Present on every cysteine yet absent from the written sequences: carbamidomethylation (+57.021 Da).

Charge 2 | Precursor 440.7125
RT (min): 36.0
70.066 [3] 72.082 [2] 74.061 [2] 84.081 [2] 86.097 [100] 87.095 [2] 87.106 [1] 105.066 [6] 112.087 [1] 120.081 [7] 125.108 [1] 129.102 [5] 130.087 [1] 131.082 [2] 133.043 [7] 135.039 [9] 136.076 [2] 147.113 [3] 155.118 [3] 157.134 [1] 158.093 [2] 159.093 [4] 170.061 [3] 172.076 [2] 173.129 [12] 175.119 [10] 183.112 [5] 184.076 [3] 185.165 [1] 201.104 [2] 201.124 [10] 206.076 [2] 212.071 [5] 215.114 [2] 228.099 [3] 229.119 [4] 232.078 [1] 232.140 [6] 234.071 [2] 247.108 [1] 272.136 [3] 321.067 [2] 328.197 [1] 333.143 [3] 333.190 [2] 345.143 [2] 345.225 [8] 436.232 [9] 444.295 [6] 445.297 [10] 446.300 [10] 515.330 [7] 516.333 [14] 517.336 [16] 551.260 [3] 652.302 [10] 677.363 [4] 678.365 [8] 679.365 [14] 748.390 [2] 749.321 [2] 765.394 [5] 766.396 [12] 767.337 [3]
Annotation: 175.119 (y1), 436.232 (y3), 551.260 (y4), 652.302 (y5), 767.337 (y6), 229.119 (b2), 158.093 (y1-NH3), 272.136 (y2-NH3), 749.321 (y6-H2O), 201.124 (a2), 74.061 (Imm-T), 86.097 (Imm-L/I), 112.087 (Imm-R-NH3), 120.081 (Imm-F)
Leading candidate: LDTDFNR [98%]
Modifications: none
Elemental formula: C37H57N11O14
Calculated monoisotopic mass: 879.4086 Da
Error: +2.0 ppm
Intensity explained: 42%
Backbone bonds with an ion: 5 of 6
Measured neutral mass: 879.410 Da
Order not fixed by the main ion series: F5-N6

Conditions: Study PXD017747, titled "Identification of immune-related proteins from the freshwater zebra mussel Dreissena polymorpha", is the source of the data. Sample from Dreissena polymorpha. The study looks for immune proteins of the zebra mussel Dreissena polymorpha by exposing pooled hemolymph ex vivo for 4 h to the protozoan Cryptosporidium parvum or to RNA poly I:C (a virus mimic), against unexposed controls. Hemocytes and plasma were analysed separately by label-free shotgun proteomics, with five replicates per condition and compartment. The peptides come from proteins digested with trypsin. The experiment used Q Exactive HF as its mass spectrometer.